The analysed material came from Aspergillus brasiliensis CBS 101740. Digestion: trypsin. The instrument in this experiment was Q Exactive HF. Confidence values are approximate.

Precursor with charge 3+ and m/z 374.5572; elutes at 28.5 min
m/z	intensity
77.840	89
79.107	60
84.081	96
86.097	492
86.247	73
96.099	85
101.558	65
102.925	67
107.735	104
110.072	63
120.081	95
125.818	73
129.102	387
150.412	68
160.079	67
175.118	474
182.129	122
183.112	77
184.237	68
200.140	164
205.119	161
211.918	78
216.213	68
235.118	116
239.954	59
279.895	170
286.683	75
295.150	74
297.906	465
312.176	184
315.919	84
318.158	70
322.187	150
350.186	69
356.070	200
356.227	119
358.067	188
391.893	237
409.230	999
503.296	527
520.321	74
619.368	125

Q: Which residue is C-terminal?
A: R, arginine.

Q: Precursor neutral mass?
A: That works out to 1120.650 Da: (m/z − 1.00728) × 3.

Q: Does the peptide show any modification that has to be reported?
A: None.

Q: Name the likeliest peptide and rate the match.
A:
- NLKFPLPHR (0.98)

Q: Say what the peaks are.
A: 175.118 y1 | 312.176 y2 | 409.230 y3 | 205.119 y3^2 | 619.368 y5 | 356.227 b3 | 503.296 b4 | 295.150 y2-NH3 | 200.140 a2 | 235.118 int. PH | 84.081 Imm-K-NH3 | 86.097 Imm-L/I | 110.072 Imm-H | 120.081 Imm-F

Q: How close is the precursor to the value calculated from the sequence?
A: Theory gives m/z 374.5575; the error is then -0.7 ppm.